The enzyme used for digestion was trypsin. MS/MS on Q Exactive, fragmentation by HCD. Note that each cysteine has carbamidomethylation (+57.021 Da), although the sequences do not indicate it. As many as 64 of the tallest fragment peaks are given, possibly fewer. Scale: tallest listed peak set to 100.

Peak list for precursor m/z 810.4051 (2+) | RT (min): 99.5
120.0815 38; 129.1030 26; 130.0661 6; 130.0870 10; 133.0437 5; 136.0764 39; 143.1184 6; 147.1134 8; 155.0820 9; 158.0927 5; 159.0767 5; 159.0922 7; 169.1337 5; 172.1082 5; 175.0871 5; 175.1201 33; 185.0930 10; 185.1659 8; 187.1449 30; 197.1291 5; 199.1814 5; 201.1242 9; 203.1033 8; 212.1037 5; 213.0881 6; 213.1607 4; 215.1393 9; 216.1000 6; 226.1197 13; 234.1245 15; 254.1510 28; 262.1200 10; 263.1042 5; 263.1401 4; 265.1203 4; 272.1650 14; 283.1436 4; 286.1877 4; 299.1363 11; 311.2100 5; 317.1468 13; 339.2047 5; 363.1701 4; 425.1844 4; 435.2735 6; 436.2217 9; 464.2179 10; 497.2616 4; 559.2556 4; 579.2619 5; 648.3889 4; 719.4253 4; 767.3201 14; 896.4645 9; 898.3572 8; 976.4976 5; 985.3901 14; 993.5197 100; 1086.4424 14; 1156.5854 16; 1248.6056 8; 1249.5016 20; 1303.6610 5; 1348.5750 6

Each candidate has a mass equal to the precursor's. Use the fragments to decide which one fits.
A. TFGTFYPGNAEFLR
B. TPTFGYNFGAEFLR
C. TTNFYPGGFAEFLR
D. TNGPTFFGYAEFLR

Answer: C, TTNFYPGGFAEFLR. b and y ions matched: 2 for A, 2 for B, 10 for C and 3 for D.

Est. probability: 0.90
Labelled peaks: 993.5197: y9, 136.0764: Y immonium, 120.0815: F immonium, 175.1201: y1, 1156.5854: y10, 234.1245: NF-CO internal, 317.1468: b3, 299.1363: b3-H2O, 185.0930: b2-H2O, 464.2179: b4, 262.1200: NF internal, 155.0820: PG internal, 896.4645: y8, 436.2217: a4, 203.1033: b2, 216.1000: TN internal, 435.2735: y3, 212.1037: PGG internal, 1303.6610: y11, 158.0927: y1-NH3, 976.4976: y9-NH3, 559.2556: PGGFAE internal, 425.1844: NFY internal, 363.1701: TNF internal, 497.2616: y9++